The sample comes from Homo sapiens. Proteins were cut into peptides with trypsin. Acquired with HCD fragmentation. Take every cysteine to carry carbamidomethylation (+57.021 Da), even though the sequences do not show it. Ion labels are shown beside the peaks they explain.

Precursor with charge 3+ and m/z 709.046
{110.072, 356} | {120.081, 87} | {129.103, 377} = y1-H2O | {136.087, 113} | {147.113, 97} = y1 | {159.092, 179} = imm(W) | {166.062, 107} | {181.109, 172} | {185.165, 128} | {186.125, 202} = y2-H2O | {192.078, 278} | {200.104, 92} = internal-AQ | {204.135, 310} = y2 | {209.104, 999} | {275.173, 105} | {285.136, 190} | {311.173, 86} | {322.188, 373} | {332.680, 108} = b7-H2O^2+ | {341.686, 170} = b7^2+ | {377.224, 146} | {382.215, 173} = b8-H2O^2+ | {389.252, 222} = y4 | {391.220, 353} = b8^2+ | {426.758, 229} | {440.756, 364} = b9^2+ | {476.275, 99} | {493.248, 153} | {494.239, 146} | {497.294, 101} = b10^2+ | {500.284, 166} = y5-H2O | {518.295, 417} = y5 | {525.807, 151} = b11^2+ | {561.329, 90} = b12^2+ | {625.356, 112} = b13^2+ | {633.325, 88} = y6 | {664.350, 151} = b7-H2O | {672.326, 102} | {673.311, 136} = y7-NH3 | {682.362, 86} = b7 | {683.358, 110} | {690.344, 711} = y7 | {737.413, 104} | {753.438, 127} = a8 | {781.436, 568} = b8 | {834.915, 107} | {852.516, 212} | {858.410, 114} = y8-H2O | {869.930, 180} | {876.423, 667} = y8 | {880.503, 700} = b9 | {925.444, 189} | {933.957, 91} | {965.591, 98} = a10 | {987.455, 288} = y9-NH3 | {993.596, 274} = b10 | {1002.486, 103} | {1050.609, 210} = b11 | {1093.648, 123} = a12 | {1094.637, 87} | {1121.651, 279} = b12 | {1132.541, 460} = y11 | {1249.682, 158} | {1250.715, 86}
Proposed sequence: PGGNRVTVVLGAQWGDEGKGK 0.99
Formula: C92H149N29O29
Monoisotopic mass: 2124.1076 Da
Explained intensity: 62%
Protein: Adenylosuccinate synthetase isozyme 2 (ADSS2, P30520)
Protein positions: 25-45
Taxon: Homo sapiens